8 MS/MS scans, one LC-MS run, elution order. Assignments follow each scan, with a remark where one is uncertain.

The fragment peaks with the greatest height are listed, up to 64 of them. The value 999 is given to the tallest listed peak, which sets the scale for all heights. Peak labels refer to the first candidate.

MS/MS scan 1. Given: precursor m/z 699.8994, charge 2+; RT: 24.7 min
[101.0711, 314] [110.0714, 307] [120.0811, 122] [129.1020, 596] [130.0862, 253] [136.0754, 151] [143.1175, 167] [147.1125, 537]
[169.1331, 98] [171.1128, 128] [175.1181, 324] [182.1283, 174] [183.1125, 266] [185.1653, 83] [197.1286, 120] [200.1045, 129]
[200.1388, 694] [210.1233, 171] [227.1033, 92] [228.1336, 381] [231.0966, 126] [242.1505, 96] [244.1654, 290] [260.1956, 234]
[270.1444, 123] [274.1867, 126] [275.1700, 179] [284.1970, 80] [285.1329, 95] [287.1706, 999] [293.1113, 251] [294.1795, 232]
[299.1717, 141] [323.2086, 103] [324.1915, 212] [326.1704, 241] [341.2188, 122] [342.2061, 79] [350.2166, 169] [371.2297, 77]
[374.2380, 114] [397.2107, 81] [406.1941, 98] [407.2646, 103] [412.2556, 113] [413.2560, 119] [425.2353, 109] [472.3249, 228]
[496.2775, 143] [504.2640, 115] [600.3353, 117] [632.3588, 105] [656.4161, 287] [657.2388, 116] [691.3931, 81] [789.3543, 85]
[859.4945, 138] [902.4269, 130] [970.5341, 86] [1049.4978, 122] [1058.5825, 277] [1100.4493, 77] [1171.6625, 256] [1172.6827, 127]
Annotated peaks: 147.1125 is y1 | 260.1956 is y2 | 504.2640 is y4 | 632.3588 is y5 | 859.4945 is y7 | 1058.5825 is y9 | 1171.6625 is y10 | 228.1336 is b2 | 341.2188 is b3 | 412.2556 is b4 | 129.1020 is y1-H2O | 130.0862 is y1-NH3 | 371.2297 is y3-H2O | 210.1233 is b2-H2O | 323.2086 is b3-H2O | 324.1915 is b3-NH3 | 101.0711 is a1 | 200.1388 is a2 | 691.3931 is precursor-NH3++ | 284.1970 is VLA internal
Match: QVLAQNLKDEIK
Confidence in the match: 99%
Intensity explained: 39%; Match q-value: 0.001; Observed mass: 1397.784 Da

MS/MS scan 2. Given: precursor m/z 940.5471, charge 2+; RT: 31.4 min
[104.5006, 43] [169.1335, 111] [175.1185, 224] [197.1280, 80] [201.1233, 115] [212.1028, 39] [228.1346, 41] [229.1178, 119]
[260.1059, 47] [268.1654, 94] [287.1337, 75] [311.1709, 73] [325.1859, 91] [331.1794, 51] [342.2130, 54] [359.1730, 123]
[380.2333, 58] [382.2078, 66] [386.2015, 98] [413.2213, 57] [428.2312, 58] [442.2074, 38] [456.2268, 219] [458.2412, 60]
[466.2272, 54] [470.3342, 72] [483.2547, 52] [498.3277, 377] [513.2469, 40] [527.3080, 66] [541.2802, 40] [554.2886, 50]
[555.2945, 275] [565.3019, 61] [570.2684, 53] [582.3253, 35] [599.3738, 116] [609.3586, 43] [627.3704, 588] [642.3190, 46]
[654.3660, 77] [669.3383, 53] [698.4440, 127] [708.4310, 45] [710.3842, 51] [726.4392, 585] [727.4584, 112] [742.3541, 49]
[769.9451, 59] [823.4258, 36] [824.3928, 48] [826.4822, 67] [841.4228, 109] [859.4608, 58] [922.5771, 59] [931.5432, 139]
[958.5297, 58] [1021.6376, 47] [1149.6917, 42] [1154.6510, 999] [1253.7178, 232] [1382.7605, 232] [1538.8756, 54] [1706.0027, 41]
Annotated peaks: 175.1185 is y1 | 859.4608 is y7 | 958.5297 is y8 | 1154.6510 is y10 | 1253.7178 is y11 | 1538.8756 is y13 | 769.9451 is y13++ | 826.4822 is y14++ | 229.1178 is b2 | 627.3704 is b5 | 726.4392 is b6 | 1021.6376 is b9 | 1149.6917 is b10 | 287.1337 is y2-NH3 | 386.2015 is y3-NH3 | 609.3586 is b5-H2O | 708.4310 is b6-H2O | 201.1233 is a2 | 599.3738 is a5 | 698.4440 is a6 | 931.5432 is precursor-H2O++ | 169.1335 is VP-CO internal | 197.1280 is VP internal | 228.1346 is VQ internal | 498.3277 is VIK(+14.02)E(+14.02) internal
Match: EVIK(+14.02)E(+14.02)VPVVQVQTVER
Confidence in the match: 30%
Observed mass: 1879.080 Da

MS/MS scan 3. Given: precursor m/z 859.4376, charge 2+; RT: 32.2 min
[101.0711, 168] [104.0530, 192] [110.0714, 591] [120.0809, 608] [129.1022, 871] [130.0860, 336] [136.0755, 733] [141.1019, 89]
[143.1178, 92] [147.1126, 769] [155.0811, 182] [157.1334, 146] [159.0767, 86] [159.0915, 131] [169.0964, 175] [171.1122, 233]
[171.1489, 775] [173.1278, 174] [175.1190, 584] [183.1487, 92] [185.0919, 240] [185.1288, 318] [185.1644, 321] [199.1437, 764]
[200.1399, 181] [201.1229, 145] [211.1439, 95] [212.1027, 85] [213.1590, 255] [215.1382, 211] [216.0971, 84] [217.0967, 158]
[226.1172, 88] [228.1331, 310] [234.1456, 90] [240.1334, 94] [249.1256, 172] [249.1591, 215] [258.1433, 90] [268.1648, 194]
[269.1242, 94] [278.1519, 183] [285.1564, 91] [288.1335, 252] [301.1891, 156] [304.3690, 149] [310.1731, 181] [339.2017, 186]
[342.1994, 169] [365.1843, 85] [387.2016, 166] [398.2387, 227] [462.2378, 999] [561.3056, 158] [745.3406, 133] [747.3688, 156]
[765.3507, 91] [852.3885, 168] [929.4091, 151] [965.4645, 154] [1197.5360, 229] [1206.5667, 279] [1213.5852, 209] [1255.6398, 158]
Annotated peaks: 147.1126 is y1 | 365.1843 is y3 | 462.2378 is y4 | 561.3056 is y5 | 747.3688 is y7 | 1206.5667 is y11 | 171.1122 is b2 | 398.2387 is b4 | 1255.6398 is b12 | 129.1022 is y1-H2O | 130.0860 is y1-NH3 | 301.1891 is y3-CH4SO | 143.1178 is a2 | 268.1648 is VPA internal | 285.1564 is GLN internal | 104.0530 is Imm-M
Match: LGLNITKDDGEVPAM(+15.99)K picked at isotope +1
Confidence in the match: 70%
Next best: LGLNITKDDGEVP(+15.99)AMK picked at isotope +1 (15%)
Observed mass: 1716.861 Da (M+1 peak)

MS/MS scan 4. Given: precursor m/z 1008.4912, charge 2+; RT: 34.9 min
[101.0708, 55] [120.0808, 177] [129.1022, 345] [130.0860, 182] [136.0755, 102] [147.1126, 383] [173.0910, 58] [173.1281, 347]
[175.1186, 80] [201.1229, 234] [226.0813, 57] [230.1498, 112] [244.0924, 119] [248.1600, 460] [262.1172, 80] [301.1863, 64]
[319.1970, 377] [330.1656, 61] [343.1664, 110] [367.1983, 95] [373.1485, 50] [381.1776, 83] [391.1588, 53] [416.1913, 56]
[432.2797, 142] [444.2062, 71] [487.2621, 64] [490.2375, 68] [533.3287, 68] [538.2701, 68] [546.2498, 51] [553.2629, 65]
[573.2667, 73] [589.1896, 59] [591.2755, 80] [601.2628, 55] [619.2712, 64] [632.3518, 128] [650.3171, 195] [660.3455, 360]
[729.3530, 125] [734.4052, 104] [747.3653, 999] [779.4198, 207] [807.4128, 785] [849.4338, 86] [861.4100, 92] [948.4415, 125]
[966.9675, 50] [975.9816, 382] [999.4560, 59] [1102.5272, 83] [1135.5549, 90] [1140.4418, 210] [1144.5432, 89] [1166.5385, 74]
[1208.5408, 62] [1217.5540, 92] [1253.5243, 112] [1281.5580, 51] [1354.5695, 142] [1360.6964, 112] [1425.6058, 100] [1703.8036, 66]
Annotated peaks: 147.1126 is y1 | 248.1600 is y2 | 319.1970 is y3 | 432.2797 is y4 | 533.3287 is y5 | 734.4052 is y7 | 849.4338 is y8 | 1208.5408 is y11 | 343.1664 is b3 | 490.2375 is b4 | 660.3455 is b6 | 807.4128 is b7 | 1166.5385 is b10 | 1281.5580 is b11 | 129.1022 is y1-H2O | 130.0860 is y1-NH3 | 230.1498 is y2-H2O | 301.1863 is y3-H2O | 1144.5432 is y11-CH4SO | 1102.5272 is b10-CH4SO | 1217.5540 is b11-CH4SO | 1703.8036 is b16-CH4SO | 632.3518 is a6 | 779.4198 is a7 | 975.9816 is precursor-CH4SO++ | 999.4560 is precursor-NH3++ | 391.1588 is GEFG internal | 589.1896 is PM(+15.99)DDN internal | 120.0808 is Imm-F
Match: RGEFGIFPM(+15.99)DDNSTLATK picked at isotope +1
Confidence in the match: 85%
Next best: RGEFGIFP(+15.99)MDDNSTLATK picked at isotope +1 (5%)
Intensity explained: 54%; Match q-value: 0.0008; Observed mass: 2014.968 Da (M+1 peak)

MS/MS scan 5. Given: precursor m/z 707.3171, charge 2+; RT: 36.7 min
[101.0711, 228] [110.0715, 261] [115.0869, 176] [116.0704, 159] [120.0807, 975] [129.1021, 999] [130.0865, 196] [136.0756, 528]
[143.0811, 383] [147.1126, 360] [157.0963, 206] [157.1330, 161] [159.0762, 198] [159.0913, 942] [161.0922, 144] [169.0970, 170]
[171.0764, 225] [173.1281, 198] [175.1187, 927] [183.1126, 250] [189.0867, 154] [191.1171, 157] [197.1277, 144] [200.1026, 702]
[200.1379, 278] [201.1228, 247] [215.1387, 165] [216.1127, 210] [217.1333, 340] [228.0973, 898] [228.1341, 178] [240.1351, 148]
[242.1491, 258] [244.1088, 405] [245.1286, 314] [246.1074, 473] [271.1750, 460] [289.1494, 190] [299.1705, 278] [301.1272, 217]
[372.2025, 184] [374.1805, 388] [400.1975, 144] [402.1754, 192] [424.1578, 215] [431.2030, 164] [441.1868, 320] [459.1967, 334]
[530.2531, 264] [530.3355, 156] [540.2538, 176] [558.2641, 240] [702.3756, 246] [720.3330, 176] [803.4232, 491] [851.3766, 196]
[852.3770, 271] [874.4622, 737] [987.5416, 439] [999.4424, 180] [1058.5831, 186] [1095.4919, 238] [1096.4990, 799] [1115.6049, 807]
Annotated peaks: 175.1187 is y1 | 720.3330 is y6 | 851.3766 is y7 | 1095.4919 is y9 | 189.0867 is b2 | 246.1074 is b3 | 171.0764 is b2-H2O | 228.0973 is b3-H2O | 161.0922 is a2 | 120.0807 is Imm-F | 852.3770 is y7 13C | 1096.4990 is y9 13C
Match: STGAPFMMEVADR picked at isotope +2
Confidence in the match: 90%
Intensity explained: 26%; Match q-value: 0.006; Observed mass: 1412.620 Da (M+2 peak)

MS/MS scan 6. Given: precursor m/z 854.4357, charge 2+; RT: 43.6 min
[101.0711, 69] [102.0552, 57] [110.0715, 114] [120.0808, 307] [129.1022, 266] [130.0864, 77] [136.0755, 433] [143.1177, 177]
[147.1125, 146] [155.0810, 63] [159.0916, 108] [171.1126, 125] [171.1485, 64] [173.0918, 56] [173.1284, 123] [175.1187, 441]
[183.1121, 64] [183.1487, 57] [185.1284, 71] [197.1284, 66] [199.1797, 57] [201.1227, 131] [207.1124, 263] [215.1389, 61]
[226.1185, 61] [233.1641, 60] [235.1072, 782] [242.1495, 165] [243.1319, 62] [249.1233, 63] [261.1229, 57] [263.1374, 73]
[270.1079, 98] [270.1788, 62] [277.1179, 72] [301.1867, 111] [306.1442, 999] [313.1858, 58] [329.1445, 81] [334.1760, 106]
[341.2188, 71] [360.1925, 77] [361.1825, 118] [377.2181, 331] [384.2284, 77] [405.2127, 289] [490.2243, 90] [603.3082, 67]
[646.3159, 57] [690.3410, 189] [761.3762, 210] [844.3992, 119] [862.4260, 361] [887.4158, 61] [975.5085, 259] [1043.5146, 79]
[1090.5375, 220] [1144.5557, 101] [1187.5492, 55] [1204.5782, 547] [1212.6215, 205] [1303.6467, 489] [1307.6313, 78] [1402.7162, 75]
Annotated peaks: 175.1187 is y1 | 361.1825 is y3 | 490.2243 is y4 | 603.3082 is y5 | 690.3410 is y6 | 761.3762 is y7 | 862.4260 is y8 | 975.5085 is y9 | 1090.5375 is y10 | 1204.5782 is y11 | 1303.6467 is y12 | 1402.7162 is y13 | 235.1072 is b2 | 306.1442 is b3 | 405.2127 is b4 | 1187.5492 is y11-NH3 | 207.1124 is a2 | 377.2181 is a4 | 143.1177 is AV-CO internal | 155.0810 is TA-H2O internal | 171.1126 is AV internal | 173.0918 is TA internal | 173.1284 is SI-CO internal | 183.1121 is SI-H2O internal | 197.1284 is LT-H2O internal | 201.1227 is SI internal | 215.1389 is LT internal | 242.1495 is AAV internal | 243.1319 is IE internal | 270.1788 is AVV internal | 313.1858 is VVN internal | 329.1445 is VND internal | 341.2188 is AAVV internal | 102.0552 is Imm-E | 136.0755 is Imm-Y
Match: YAAVVNDLTASIEADR
Confidence in the match: 75%
Observed mass: 1706.857 Da

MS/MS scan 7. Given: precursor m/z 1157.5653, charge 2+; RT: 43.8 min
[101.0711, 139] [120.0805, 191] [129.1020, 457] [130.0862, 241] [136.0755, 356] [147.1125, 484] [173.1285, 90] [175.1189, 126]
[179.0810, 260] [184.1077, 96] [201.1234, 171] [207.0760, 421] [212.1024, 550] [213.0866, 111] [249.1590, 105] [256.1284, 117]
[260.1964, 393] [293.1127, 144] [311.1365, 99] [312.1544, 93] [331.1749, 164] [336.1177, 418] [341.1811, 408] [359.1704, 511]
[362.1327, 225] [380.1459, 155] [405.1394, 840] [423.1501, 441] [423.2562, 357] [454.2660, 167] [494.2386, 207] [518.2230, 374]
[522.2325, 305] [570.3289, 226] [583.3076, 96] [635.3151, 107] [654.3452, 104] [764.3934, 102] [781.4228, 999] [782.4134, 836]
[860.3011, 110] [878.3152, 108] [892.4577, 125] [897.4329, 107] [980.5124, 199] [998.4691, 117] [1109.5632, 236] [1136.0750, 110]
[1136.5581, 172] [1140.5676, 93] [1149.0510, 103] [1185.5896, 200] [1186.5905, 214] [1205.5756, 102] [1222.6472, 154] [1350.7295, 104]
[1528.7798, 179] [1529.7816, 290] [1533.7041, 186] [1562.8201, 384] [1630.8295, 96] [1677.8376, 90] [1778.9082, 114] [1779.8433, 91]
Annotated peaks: 147.1125 is y1 | 260.1964 is y2 | 423.2562 is y3 | 570.3289 is y4 | 781.4228 is y6 | 980.5124 is y8 | 1109.5632 is y9 | 1222.6472 is y10 | 1350.7295 is y11 | 1562.8201 is y13 | 1677.8376 is y14 | 1778.9082 is y15 | 207.0760 is b1 | 336.1177 is b2 | 423.1501 is b3 | 1205.5756 is b10 | 1533.7041 is b13 | 129.1020 is y1-H2O | 130.0862 is y1-NH3 | 764.3934 is y6-NH3 | 892.4577 is y7-NH3 | 405.1394 is b3-H2O | 518.2230 is b4-H2O | 179.0810 is a1 | 1149.0510 is precursor-NH3++ | 173.1285 is SI-CO internal | 184.1077 is PN-CO internal | 201.1234 is SI internal | 212.1024 is PN internal | 213.0866 is DP internal | 311.1365 is FY internal | 341.1811 is PDK internal | 359.1704 is PNF internal | 454.2660 is PDKI internal | 522.2325 is PNFY internal | 583.3076 is PDKIE internal | 635.3151 is PNFYI internal | 654.3452 is PDKIEA internal | 101.0711 is Imm-Q | 120.0805 is Imm-F | 136.0755 is Imm-Y
Match: (+43.01)-YESITDPDKIEAQPNFYIK
Confidence in the match: 90%
Intensity explained: 74%; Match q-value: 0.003; Observed mass: 2313.116 Da

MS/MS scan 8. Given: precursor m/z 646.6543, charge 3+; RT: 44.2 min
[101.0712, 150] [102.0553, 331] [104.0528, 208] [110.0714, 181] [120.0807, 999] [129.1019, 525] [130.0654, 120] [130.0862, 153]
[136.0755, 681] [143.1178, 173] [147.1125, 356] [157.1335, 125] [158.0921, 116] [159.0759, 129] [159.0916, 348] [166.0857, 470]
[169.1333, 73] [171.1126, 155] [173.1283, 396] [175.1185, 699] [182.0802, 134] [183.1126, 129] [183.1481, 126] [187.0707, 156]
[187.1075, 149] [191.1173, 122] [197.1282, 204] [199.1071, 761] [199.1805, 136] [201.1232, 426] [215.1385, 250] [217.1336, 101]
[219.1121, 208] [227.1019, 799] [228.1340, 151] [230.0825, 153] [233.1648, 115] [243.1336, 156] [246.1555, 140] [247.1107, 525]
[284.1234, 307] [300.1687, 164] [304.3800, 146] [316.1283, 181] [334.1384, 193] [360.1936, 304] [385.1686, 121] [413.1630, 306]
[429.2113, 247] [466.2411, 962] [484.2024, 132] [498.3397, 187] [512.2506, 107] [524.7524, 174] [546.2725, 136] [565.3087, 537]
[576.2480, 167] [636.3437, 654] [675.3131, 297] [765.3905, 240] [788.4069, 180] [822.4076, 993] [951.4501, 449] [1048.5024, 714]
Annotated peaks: 175.1185 is y1 | 246.1555 is y2 | 466.2411 is y4 | 565.3087 is y5 | 636.3437 is y6 | 765.3905 is y7 | 822.4076 is y8 | 951.4501 is y9 | 1048.5024 is y10 | 524.7524 is y10++ | 247.1107 is b2 | 360.1936 is b3 | 546.2725 is b4 | 675.3131 is b5 | 158.0921 is y1-NH3 | 183.1126 is b2-CH4SO | 143.1178 is AV-CO internal | 159.0759 is EG-CO internal | 171.1126 is AV internal | 187.0707 is EG internal | 197.1282 is LT-H2O internal | 199.1071 is TP internal | 215.1385 is LT internal | 227.1019 is PE internal | 228.1340 is AVG internal | 243.1336 is EL internal | 284.1234 is PEG internal | 300.1687 is IW internal | 316.1283 is WE internal | 385.1686 is TPEG internal | 413.1630 is PEGE internal | 429.2113 is IWE internal | 484.2024 is PEGEA internal | 576.2480 is M(+15.99)IWE internal | 102.0553 is Imm-E | 104.0528 is Imm-M | 136.0755 is Imm-Y | 159.0916 is Imm-W
Match: VM(+15.99)IWELTPEGEAVGYAR picked at isotope +1
Confidence in the match: 99%
Intensity explained: 69%; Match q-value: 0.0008; Observed mass: 1936.941 Da (M+1 peak)

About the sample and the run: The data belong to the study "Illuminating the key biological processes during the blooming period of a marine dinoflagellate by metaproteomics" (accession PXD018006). The sample material stems from Prorocentrum donghaiense. Conditions of this sample: material: cells (field phytoplankton); setting: coastal sea, dinoflagellate bloom area; extract: tryptic peptides, high-pH reversed-phase fraction. Enzyme used for proteolysis: trypsin. Measured on Q Exactive HF (HCD).